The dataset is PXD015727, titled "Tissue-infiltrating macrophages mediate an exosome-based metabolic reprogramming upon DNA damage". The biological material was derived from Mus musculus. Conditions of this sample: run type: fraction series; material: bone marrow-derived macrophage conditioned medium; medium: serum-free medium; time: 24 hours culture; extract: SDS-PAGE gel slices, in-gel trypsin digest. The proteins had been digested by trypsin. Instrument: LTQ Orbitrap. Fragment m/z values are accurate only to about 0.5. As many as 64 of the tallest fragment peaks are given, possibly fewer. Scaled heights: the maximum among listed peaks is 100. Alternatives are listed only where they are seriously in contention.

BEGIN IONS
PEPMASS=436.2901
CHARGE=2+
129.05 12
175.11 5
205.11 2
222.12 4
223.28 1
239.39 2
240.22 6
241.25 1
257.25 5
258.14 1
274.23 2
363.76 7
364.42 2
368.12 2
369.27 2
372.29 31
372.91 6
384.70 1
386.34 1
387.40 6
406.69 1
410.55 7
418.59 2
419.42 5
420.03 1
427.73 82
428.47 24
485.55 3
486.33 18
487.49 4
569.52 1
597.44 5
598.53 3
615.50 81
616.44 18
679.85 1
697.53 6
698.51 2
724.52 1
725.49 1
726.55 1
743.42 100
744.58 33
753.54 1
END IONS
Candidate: KKEVLVR 0.99
Formula: C39H74N12O10; Calculated monoisotopic mass: 870.5651 Da; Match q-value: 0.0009; From protein: Coagulation factor XIII A chain (F13a1, Q8BH61); Protein's organism: Mus musculus; Residues whose order the peaks leave open: L5-V6
Assigned peaks:
  175.11 y1
  387.40 y3
  486.33 y4
  615.50 y5
  743.42 y6
  372.29 y6++
  485.55 b4
  697.53 b6
  597.44 y5-H2O
  239.39 b2-H2O
  240.22 b2-NH3
  427.73 prec-H2O++
  487.49 y4 iso1
  616.44 y5 iso1
  698.51 b6 iso1
  744.58 y6 iso1